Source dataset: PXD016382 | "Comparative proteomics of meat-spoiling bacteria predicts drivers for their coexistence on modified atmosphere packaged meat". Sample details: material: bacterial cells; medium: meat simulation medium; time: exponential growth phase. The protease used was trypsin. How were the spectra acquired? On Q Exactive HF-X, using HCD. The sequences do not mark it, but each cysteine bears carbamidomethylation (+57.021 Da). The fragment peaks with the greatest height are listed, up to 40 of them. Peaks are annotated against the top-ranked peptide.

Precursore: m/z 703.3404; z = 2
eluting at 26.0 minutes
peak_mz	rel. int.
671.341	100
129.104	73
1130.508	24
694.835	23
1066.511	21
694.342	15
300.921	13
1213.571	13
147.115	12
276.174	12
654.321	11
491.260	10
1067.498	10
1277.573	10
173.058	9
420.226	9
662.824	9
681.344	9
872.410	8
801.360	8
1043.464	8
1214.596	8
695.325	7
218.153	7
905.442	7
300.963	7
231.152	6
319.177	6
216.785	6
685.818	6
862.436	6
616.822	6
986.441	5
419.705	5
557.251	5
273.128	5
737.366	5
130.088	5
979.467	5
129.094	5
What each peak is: [(276.174, "b2"), (319.177, "y3"), (420.226, "b4"), (491.260, "y5"), (654.321, "y6"), (694.342, "precursor-H2O²⁺"), (737.366, "y7-CH4SO"), (801.360, "y7"), (872.410, "y8"), (979.467, "y10-CH4SO"), (986.441, "b9"), (1043.464, "y10"), (1130.508, "y11"), (1213.571, "y12-CH4SO"), (1277.573, "y12")]
What it could be: {"KFSGNAM[Oxidation]YATSGR": 0.99}
Molecular formula: C59H92N18O20S
Error: +14.7 ppm
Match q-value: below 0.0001
Order not fixed by the main ion series: S11-R13